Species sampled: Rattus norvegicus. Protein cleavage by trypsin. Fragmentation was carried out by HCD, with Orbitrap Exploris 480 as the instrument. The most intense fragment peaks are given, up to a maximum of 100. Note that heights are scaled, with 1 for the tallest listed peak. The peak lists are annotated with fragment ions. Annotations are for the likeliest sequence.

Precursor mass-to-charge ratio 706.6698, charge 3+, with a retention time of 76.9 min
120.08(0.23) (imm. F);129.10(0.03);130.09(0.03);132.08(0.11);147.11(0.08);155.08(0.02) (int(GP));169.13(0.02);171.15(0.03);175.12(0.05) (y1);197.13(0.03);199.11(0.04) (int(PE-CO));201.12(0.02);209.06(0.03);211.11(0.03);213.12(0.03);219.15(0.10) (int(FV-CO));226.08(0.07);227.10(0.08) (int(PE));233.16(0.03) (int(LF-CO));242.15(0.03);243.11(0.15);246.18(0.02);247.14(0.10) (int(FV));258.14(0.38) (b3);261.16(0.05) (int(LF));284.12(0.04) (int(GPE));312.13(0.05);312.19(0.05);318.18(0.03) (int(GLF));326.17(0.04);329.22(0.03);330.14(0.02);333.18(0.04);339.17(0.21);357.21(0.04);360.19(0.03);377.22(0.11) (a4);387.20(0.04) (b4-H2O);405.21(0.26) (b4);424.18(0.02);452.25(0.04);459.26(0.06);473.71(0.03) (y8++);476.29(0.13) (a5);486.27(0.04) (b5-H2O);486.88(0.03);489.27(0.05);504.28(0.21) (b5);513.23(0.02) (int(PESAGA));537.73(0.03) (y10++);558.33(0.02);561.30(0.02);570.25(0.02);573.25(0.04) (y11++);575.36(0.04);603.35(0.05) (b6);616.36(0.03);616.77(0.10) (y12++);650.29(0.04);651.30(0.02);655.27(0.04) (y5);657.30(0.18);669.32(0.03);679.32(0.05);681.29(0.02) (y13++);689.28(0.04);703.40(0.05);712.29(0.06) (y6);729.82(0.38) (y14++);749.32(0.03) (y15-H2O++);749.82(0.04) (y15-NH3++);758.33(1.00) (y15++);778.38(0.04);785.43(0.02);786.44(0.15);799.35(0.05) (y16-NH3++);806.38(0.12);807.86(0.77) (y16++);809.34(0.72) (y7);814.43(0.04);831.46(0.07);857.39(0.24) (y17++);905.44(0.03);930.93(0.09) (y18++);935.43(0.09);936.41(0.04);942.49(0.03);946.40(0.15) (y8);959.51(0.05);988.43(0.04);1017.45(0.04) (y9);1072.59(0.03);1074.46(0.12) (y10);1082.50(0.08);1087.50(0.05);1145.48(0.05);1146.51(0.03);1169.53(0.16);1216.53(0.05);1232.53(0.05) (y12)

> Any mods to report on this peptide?
Yes, this peptide carries methylthio (MMTS) blocking on C19.

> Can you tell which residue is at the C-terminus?
R (arginine).

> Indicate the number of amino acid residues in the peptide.
Length: 21 residues.

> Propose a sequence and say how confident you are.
{"SGLFVVGPESAGAHPGPAC(+45.99)YR": "99%"}
Another precursor seems to contribute: NQSFC(+45.99)PTVNLDK, charge 2, m/z 706.32; its peaks: 147.11 is y1, 243.11 is b2, 330.14 is b3, 489.27 is y4, 786.44 is y7, 935.43 is y8, 1082.50 is y9, 1169.53 is y10